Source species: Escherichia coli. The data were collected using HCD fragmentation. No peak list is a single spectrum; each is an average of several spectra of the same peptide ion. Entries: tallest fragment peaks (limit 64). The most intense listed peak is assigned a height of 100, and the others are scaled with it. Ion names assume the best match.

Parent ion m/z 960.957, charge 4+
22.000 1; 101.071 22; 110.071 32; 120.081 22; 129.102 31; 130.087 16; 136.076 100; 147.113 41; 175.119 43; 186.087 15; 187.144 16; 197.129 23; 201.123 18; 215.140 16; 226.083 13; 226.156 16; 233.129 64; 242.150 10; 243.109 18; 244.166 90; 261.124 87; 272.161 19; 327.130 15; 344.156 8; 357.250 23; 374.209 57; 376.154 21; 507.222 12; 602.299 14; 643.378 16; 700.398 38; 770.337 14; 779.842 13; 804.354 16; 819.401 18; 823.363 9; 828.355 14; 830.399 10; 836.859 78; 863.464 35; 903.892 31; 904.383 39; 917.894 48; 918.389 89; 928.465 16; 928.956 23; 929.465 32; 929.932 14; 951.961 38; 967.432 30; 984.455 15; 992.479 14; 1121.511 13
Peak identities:
136.08  immonium Y
244.17  y2
918.39  b15++
261.12  b2
836.86  b14++
233.13  a2
374.21  internal PYL
147.11  y1
700.40  y7
863.46  y8
110.07  immonium H
129.10  y1-H2O
967.43  b8-NH3
197.13  b2-CH4SO
357.25  y3
101.07  immonium Q
376.15  b3
243.11  internal NQ
226.16  y2-H2O
643.38  y6
215.14  internal TL
187.14  internal TL-CO
130.09  y1-NH3
186.09  internal GQ
984.46  b8
770.34  b13-H2O++
1121.51  b9
242.15  internal QL
344.16  internal GTGQ
Suggested sequence: M[+15.9949]LDLHTEQHGYSEN[+0.9840]YVPYLVNQDTLYGTGQLPK - 0.45 / M[+15.9949]LDLHTEQHGYSENYVPYLVN[+0.9840]QDTLYGTGQLPK - 0.40
Same sequence; the site is what is uncertain.